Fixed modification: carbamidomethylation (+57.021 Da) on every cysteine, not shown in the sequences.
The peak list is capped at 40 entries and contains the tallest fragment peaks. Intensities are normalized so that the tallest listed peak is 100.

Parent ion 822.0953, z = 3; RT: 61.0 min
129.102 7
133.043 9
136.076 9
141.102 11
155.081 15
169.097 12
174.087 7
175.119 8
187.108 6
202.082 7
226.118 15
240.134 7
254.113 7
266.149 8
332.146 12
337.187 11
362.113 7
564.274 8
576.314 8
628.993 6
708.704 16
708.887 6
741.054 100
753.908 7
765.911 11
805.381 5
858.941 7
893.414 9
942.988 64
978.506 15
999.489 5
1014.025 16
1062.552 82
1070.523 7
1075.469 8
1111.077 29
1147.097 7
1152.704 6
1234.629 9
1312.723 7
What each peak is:
* 141.102 = int(AP-CO)
* 155.081 = b2-H2O
* 169.097 = int(AP)
* 174.087 = int(SN-CO)
* 175.119 = y1
* 202.082 = int(SN)
* 226.118 = b3-H2O
* 240.134 = int(PAA)
* 266.149 = int(APP)
* 337.187 = int(APPA)
* 576.314 = y10 2+
* 708.887 = y13 2+
* 741.054 = y23 3+
* 765.911 = y15 2+
* 858.941 = y17 2+
* 942.988 = y19 2+
* 978.506 = y20 2+
* 1014.025 = y21 2+
* 1062.552 = y22 2+
* 1111.077 = y23 2+
Assignment: ATAPPAAPAGEGGPPAPPPNLTSNRR
Reliability: 0.90
Next best: none in contention
Mods: none | Theoretical neutral mass: 2463.2619 Da | Error: +0.9 ppm | Cleavages seen: 10 of 25 | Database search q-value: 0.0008 | Protein's organism: Bos taurus | Specificity: one end was not made by the enzyme

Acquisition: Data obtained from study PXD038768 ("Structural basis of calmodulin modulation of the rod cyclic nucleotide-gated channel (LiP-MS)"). This sample is of Bos taurus origin. Sample conditions: material: rod outer segment membranes. For digestion, trypsin was used. Instrument and fragmentation method: Orbitrap Exploris 480, HCD.